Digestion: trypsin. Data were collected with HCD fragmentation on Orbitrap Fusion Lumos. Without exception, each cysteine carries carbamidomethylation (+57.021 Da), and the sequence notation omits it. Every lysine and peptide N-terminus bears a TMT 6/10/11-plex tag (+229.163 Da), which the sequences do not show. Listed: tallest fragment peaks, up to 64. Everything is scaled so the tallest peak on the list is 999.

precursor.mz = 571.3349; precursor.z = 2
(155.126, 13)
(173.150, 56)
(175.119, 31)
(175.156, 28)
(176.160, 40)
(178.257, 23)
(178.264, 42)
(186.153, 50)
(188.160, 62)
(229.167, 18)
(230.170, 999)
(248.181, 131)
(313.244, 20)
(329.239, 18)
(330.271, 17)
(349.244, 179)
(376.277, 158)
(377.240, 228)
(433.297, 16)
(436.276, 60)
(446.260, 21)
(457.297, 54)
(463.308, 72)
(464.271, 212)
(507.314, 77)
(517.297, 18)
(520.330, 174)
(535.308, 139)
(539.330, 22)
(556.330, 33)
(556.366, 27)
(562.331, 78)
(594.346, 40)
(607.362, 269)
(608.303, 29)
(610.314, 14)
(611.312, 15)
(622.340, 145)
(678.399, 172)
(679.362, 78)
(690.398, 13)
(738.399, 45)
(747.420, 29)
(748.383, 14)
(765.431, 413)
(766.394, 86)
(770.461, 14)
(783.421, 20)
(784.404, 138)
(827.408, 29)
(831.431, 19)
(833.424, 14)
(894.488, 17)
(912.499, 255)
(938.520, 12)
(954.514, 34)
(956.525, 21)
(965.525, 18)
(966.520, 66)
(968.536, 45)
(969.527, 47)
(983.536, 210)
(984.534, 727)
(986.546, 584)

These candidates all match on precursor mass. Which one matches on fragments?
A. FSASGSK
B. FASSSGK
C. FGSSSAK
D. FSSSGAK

Result: A, FSASGSK.

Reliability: 99%
Fragment matches:
- cleaved tag, 230.170
- a_1, 349.244
- y_1, 376.277
- b_1, 377.240
- a_2, 436.276
- b_2-H2O, 446.260
- y_2, 463.308
- b_2, 464.271
- a_3, 507.314
- b_3-H2O, 517.297
- y_3, 520.330
- b_3, 535.308
- precursor-H2O^2, 562.331
- a_4, 594.346
- y_4, 607.362
- b_4, 622.340
- y_5, 678.399
- b_5, 679.362
- a_6, 738.399
- y_6-H2O, 747.420
- b_6-H2O, 748.383
- y_6, 765.431
- b_6, 766.394